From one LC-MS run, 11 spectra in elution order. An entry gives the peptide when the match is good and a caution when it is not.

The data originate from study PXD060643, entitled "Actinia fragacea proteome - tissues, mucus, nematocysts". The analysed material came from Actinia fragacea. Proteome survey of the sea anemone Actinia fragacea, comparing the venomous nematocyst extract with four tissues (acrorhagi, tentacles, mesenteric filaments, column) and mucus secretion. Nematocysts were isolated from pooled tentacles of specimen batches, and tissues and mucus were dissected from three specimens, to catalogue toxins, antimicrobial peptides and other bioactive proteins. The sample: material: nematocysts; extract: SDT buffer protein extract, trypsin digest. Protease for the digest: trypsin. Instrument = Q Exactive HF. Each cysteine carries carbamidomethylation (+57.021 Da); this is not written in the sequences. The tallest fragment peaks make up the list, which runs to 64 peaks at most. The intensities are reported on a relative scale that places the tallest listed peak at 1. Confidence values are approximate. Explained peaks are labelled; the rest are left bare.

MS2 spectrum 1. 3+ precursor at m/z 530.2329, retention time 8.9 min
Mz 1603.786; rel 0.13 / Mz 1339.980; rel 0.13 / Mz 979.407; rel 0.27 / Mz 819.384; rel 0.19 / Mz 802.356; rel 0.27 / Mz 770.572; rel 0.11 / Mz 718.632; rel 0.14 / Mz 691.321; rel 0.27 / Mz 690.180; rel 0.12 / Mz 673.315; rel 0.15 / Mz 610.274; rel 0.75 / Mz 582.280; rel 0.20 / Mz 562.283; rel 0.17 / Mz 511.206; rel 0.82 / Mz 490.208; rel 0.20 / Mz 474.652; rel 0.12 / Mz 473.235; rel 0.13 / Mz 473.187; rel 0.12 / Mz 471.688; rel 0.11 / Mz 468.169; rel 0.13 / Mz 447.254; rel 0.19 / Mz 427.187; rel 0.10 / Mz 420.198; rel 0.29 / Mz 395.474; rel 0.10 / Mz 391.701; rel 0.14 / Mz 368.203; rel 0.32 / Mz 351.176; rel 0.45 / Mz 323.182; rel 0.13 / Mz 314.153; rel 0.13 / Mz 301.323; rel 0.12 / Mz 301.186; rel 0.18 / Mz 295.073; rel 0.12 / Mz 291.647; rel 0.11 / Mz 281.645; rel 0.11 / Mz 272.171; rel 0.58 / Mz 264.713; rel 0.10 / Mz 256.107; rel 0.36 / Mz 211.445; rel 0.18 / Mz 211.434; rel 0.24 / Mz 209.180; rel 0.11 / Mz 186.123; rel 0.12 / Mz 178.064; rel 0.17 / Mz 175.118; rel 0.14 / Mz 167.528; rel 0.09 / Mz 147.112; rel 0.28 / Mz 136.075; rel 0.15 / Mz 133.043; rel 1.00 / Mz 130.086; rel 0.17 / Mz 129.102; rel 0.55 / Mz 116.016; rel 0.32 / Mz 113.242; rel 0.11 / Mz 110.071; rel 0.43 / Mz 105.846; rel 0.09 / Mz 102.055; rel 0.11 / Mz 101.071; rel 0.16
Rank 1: no reliable match

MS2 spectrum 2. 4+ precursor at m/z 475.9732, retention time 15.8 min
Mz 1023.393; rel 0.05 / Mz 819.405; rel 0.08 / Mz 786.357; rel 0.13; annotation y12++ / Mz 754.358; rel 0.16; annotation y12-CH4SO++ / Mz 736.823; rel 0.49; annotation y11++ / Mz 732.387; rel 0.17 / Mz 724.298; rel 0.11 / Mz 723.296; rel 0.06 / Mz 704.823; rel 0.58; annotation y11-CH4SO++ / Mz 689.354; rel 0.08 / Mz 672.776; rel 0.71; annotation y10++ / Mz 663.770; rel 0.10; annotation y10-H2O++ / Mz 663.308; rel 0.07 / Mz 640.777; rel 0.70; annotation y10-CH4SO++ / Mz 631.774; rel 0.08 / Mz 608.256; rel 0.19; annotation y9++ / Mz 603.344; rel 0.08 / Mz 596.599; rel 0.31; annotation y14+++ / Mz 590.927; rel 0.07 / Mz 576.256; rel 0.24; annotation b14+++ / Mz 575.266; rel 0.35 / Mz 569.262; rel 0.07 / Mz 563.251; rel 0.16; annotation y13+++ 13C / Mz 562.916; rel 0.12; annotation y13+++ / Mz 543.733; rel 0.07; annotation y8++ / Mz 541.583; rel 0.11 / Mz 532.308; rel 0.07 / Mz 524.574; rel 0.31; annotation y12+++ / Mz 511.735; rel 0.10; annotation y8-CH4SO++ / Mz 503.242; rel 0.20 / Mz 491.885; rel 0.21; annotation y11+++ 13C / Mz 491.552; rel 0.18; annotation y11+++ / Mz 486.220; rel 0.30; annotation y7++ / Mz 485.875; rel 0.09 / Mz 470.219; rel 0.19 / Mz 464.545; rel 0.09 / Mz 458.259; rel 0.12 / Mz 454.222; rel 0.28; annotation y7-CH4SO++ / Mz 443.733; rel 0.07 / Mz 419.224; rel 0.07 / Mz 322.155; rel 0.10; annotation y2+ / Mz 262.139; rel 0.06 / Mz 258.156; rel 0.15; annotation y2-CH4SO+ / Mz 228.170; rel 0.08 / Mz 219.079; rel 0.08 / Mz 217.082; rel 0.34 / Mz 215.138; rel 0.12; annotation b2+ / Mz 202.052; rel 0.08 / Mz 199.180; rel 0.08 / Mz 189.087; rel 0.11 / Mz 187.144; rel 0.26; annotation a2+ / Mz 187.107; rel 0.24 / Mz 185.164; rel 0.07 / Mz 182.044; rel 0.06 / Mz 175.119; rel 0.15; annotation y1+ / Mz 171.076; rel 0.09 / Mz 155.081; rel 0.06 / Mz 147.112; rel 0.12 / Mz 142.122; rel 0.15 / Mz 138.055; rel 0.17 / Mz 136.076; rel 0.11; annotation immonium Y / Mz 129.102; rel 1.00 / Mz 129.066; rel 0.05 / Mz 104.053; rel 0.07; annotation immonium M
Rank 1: ITDVKEEDSNRYEM(ox)R (high, 99%)

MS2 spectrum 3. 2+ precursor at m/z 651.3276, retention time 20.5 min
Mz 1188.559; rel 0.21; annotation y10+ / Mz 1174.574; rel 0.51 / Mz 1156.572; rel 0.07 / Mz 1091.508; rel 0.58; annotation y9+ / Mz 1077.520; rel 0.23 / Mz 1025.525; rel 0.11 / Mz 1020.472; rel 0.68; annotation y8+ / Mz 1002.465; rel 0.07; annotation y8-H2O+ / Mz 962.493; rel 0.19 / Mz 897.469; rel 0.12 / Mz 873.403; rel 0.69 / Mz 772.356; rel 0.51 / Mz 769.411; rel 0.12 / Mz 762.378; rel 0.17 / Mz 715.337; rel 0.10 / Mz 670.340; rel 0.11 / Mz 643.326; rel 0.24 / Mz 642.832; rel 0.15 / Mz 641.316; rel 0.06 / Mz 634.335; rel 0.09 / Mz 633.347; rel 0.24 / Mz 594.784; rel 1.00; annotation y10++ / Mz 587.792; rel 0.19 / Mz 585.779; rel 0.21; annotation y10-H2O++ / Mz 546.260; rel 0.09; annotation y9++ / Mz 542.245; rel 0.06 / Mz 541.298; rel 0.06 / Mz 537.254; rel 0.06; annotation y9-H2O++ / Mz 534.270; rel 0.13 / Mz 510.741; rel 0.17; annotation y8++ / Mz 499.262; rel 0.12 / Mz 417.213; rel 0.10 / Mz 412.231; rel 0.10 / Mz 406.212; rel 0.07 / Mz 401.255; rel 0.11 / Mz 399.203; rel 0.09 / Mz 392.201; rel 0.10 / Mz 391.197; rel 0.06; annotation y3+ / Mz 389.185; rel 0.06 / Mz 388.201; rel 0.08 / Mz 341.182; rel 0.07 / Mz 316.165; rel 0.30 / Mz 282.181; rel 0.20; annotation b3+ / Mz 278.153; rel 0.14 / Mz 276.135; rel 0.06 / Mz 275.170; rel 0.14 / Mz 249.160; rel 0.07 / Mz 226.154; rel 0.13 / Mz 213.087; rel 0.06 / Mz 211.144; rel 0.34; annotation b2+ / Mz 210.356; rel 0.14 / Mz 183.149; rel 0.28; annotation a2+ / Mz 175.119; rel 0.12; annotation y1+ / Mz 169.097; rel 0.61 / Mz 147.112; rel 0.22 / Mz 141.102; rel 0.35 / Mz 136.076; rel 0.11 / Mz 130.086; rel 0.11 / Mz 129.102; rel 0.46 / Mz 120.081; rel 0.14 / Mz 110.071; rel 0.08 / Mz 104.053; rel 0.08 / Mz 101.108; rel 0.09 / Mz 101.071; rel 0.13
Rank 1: LPATENERTDR (very low, 35%)
Apparently also in the isolation window: KPDSIEVQQMK (2+), giving y1+ 147.112, b2+ 226.154, y2+ 278.153, b3+ 341.182, y3+ 406.212, y4+ 534.270, b5+ 541.298, b6+ 670.340, y6+ 762.378, b7+ 769.411, b8+ 897.469, y8+ 962.493, b9+ 1025.525, y9+ 1077.520, b10+ 1156.572, y10+ 1174.574

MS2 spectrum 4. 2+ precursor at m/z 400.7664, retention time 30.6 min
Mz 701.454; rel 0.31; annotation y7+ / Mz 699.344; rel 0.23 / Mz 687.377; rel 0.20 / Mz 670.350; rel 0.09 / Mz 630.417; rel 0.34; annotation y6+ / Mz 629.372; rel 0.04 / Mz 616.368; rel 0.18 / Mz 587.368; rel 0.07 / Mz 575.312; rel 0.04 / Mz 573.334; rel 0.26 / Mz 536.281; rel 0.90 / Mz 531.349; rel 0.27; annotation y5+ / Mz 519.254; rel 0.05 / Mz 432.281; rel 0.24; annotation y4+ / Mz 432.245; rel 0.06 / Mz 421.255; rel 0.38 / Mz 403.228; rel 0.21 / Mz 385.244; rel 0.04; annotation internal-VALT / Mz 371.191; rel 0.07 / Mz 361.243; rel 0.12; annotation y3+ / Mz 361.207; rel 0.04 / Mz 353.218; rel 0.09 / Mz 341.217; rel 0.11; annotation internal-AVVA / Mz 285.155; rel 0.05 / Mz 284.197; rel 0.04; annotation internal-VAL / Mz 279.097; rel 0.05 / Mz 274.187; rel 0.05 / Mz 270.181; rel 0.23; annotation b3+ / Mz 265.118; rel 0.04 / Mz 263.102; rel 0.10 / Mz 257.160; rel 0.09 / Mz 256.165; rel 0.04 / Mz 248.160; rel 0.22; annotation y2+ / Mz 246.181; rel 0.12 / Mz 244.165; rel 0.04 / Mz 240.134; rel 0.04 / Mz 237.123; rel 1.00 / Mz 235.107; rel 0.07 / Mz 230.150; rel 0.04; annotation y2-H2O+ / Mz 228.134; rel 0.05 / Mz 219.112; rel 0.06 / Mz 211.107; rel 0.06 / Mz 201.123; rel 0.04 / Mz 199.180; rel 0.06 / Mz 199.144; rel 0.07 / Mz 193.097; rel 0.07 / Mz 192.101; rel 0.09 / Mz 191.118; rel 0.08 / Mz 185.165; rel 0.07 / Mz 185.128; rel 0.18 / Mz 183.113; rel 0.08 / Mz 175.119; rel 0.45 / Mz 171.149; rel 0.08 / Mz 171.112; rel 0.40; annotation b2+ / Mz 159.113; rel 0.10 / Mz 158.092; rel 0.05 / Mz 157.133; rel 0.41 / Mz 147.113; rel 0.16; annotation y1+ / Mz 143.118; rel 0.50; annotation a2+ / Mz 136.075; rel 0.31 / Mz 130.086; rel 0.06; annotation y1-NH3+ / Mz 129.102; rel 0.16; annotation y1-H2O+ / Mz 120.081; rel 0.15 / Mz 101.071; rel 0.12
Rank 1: VAVVALTK (high, 98%)

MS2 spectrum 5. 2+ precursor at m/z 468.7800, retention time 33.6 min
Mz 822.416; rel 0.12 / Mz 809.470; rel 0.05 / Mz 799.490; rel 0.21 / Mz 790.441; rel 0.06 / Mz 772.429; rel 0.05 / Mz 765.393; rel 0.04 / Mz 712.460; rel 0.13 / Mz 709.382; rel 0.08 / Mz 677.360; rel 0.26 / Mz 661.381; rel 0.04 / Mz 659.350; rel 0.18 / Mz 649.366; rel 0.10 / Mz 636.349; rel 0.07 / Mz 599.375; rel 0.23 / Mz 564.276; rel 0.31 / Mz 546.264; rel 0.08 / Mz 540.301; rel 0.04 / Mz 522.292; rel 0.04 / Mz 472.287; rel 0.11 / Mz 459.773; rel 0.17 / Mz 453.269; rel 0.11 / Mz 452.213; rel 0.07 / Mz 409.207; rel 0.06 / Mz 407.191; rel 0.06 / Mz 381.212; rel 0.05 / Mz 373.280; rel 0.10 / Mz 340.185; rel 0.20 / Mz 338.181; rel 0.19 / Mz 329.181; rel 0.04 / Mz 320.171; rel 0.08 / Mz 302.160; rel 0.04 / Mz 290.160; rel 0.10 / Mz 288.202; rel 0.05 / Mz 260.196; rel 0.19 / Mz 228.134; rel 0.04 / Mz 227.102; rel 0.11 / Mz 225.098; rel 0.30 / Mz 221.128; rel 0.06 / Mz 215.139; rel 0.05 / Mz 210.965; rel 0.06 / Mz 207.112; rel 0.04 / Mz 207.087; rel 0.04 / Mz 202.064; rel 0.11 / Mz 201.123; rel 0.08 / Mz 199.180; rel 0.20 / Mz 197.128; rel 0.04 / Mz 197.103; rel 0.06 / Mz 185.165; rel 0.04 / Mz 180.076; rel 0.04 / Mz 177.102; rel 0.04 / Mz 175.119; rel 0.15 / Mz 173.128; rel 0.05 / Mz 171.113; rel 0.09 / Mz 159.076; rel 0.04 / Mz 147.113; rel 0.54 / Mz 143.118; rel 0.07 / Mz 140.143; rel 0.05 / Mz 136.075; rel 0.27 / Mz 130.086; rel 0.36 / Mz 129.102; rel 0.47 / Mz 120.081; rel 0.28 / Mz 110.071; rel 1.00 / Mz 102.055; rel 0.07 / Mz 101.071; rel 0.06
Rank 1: no confident match

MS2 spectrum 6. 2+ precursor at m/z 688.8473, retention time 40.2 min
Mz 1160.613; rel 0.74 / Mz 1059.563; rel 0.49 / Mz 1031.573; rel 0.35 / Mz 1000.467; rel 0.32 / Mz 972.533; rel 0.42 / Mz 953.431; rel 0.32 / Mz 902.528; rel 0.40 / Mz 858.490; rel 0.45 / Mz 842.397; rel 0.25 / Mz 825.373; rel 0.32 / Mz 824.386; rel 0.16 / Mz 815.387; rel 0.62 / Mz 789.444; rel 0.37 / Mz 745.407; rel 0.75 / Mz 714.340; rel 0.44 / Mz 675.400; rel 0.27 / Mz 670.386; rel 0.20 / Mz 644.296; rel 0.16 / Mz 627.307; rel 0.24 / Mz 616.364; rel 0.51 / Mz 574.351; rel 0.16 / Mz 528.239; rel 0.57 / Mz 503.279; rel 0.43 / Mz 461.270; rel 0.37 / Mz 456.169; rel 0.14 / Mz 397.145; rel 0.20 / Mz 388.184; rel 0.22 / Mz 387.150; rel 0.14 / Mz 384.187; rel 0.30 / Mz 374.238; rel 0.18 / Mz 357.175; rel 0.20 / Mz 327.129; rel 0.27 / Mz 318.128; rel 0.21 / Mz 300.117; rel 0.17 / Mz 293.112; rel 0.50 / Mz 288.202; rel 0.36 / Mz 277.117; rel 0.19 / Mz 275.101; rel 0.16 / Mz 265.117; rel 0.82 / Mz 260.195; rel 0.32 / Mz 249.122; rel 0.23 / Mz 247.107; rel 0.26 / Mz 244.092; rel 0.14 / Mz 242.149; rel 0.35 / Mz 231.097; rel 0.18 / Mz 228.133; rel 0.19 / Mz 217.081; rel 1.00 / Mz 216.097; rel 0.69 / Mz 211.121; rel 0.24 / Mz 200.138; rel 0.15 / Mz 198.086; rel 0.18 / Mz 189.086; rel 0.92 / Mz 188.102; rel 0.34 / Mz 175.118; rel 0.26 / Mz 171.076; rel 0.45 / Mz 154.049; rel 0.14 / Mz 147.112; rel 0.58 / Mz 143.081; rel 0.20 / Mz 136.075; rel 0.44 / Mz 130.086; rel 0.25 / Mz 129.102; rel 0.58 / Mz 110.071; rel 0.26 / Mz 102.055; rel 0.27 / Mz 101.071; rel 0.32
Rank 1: unknown
Some peaks fit a peptide that may have been co-isolated: EYLQQSVGSHDL (2+), giving b2+ 293.112, y3+ 384.187, y5+ 528.239, y6+ 627.307, y7+ 714.340, y8+ 842.397

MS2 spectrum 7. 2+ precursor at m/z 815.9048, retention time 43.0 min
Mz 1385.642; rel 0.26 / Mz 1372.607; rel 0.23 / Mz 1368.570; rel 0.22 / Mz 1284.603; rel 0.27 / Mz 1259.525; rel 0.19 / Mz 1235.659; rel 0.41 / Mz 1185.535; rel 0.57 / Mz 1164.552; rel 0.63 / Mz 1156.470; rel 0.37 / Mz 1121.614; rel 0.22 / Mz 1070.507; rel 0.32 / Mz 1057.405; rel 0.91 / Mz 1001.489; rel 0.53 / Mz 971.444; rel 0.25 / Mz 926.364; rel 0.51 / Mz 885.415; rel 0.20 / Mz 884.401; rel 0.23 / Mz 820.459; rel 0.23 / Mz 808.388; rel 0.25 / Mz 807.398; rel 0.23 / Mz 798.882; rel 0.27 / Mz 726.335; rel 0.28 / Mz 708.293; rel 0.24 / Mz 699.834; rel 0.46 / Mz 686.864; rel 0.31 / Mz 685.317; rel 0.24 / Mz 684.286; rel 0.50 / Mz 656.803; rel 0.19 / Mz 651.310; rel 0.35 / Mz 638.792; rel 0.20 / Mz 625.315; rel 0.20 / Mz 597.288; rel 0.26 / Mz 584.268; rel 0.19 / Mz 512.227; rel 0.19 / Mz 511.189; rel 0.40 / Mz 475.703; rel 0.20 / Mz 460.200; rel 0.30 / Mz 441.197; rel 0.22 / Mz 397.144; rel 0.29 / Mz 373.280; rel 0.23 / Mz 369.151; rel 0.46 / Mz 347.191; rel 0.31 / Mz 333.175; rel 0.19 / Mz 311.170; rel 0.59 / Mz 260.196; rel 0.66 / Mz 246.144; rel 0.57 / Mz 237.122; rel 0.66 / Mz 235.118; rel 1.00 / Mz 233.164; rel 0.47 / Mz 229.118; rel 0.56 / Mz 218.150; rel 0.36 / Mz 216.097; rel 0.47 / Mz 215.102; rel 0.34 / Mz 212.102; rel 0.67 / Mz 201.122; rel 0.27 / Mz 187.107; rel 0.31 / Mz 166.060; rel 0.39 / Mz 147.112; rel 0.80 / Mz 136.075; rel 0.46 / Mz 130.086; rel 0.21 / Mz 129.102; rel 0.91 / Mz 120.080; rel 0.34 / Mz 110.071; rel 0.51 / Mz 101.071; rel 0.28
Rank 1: no reliable match

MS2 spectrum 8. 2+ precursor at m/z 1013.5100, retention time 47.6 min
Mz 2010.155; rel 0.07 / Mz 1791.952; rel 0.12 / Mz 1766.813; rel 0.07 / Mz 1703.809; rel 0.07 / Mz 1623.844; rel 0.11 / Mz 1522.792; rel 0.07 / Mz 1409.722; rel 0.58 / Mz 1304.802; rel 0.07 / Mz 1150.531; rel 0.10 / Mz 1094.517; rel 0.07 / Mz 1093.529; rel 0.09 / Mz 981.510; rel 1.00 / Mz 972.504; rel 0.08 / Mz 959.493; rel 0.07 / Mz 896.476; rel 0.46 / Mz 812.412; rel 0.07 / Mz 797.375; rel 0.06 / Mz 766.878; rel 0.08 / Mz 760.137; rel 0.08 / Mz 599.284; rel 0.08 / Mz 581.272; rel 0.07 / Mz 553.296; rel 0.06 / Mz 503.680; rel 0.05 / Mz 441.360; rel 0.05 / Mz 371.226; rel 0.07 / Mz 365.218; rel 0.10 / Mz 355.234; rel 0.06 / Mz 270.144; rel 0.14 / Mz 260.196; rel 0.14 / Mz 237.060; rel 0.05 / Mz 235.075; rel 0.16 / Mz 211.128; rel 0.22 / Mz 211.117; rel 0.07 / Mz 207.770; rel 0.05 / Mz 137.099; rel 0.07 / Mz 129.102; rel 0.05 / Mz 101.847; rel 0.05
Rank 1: unknown

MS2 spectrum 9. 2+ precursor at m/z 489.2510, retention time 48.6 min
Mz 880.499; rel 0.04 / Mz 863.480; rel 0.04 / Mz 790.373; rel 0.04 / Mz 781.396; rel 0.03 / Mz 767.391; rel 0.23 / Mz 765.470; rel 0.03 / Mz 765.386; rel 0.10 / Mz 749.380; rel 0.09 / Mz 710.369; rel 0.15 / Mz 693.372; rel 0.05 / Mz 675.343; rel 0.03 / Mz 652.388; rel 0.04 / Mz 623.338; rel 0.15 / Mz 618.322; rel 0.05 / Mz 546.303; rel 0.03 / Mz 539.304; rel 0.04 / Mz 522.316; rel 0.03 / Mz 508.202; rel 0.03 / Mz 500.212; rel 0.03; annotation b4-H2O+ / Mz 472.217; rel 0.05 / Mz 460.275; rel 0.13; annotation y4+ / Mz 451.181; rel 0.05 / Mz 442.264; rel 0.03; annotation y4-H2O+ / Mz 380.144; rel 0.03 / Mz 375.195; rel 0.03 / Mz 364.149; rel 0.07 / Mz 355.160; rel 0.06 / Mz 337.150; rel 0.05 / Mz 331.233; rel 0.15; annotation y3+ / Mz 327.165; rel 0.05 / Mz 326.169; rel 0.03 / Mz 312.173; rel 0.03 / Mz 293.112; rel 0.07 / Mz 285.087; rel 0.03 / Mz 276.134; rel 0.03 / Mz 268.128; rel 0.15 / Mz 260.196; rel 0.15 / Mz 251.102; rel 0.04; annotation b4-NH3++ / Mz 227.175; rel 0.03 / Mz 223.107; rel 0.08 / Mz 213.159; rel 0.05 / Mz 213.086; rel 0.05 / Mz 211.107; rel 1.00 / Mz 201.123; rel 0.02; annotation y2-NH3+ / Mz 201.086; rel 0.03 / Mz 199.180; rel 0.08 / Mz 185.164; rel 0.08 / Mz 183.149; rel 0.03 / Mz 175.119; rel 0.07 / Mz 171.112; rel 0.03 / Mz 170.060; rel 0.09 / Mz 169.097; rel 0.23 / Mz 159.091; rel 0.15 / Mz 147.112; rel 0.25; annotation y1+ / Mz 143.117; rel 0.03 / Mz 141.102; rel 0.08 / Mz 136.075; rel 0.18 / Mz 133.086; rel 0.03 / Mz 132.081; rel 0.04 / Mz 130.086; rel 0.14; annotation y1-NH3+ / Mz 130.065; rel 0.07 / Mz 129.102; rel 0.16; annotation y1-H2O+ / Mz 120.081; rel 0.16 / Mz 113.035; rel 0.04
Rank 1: KMEEEIAK (low, 45%)

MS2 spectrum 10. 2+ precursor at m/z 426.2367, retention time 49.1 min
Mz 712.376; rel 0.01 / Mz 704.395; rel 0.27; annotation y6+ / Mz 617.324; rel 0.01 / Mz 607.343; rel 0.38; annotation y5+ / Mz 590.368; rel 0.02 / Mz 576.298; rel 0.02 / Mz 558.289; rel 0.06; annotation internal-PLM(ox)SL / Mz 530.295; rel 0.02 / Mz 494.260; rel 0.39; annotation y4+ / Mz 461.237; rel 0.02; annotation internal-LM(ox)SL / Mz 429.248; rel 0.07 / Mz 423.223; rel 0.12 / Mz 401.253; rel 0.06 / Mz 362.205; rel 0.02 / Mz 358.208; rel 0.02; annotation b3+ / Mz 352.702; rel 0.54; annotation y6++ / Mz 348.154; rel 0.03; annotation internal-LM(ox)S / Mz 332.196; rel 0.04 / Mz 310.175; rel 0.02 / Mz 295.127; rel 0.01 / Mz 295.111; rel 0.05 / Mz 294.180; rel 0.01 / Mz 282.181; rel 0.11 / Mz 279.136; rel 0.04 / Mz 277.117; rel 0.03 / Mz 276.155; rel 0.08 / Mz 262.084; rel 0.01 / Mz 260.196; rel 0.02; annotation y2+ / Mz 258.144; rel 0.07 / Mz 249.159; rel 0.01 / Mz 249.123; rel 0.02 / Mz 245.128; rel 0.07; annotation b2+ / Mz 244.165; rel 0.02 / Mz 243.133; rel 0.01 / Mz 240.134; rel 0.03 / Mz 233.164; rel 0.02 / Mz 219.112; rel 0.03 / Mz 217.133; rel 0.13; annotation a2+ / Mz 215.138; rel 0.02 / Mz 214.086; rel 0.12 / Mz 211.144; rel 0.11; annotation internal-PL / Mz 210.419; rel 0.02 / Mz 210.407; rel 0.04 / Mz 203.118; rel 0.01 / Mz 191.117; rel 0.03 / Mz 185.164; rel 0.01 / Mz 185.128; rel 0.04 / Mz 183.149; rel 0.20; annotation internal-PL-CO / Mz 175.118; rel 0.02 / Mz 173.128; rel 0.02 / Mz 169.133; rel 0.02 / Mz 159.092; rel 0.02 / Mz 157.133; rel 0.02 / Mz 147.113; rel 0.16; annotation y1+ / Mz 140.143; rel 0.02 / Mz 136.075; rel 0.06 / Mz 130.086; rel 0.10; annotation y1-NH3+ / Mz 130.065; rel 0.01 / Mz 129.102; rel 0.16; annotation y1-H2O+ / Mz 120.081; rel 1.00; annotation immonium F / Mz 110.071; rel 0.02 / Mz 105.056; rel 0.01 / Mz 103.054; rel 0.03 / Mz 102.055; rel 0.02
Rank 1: FPLM(ox)SLK (low, 60%)

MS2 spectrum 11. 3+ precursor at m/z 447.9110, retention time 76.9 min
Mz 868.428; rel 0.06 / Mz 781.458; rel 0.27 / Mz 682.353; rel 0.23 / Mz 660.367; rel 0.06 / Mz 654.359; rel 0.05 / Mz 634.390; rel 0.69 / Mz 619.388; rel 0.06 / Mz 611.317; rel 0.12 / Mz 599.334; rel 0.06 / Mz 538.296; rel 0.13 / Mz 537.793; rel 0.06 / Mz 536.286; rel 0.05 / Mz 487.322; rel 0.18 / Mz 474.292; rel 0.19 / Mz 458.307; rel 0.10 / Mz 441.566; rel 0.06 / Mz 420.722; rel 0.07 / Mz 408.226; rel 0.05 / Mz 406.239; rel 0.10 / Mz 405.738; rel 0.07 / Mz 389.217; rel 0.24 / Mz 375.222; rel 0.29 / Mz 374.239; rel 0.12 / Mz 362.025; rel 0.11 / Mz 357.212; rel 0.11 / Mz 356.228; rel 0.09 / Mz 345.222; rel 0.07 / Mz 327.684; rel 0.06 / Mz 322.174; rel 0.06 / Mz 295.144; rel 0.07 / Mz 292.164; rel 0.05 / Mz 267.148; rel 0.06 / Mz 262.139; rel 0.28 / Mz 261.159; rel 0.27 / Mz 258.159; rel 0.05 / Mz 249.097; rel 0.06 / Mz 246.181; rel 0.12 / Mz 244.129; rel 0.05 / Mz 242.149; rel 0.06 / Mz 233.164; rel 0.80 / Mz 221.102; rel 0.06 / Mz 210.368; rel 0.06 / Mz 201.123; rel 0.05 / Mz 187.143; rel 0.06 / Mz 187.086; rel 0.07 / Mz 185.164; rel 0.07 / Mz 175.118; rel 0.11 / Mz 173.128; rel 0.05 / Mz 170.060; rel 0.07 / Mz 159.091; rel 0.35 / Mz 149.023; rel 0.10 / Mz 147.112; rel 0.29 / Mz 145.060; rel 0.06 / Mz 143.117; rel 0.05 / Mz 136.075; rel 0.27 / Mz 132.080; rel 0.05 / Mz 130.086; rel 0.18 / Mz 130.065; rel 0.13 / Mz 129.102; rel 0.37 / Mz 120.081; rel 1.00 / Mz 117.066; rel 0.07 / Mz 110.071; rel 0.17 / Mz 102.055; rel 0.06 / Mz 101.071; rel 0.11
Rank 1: none found